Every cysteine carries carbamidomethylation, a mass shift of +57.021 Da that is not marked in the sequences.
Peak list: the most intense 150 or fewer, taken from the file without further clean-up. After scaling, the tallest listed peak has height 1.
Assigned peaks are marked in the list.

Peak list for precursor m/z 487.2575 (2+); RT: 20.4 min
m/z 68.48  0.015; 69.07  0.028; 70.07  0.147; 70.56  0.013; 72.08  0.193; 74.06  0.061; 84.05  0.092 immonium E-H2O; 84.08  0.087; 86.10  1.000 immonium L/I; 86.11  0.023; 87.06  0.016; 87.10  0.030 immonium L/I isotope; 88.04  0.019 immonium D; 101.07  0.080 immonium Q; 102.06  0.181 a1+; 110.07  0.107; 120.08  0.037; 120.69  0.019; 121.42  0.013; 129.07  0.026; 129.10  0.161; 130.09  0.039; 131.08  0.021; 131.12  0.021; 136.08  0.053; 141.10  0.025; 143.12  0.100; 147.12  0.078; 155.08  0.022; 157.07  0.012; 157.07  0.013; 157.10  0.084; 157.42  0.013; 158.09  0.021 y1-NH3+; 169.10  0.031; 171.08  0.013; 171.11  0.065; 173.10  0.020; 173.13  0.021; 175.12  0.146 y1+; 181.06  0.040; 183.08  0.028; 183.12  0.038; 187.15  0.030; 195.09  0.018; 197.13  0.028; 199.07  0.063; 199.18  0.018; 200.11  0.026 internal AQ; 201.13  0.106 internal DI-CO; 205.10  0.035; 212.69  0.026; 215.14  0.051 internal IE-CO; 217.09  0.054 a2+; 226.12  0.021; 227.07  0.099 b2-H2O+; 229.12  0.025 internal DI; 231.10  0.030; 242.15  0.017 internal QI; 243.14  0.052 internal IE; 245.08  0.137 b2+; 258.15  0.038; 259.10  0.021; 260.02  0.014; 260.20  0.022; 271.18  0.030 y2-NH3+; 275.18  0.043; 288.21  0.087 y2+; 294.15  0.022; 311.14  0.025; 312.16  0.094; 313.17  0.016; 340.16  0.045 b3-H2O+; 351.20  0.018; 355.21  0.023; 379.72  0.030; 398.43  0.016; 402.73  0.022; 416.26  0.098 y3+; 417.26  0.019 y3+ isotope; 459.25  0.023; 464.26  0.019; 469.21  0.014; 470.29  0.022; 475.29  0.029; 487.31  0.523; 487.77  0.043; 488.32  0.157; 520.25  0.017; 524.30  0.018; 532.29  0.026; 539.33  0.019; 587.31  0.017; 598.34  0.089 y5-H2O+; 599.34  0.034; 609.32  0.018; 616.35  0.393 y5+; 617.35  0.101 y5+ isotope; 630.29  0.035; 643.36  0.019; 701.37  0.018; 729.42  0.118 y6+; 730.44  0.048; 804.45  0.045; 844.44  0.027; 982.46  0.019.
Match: EDIEAQIR - confident, 99%
Formula: C40H68N12O16
Error: +13.2 ppm
Share of listed intensity explained: 47%
Cleavages seen: 5 of 7
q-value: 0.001
Protein's organism: Homo sapiens
Peptide ends: one end was not made by the enzyme
Order not shown by the fragments: E1-D2, E4-A5

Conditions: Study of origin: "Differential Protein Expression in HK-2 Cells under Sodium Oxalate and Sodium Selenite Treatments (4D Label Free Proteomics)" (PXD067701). Sampled organism(s): Homo sapiens. Experimental condition: strain: HK-2; material: cells. The digesting enzyme was trypsin. The peptide ions were fragmented by HCD; the mass spectrometer was Q Exactive.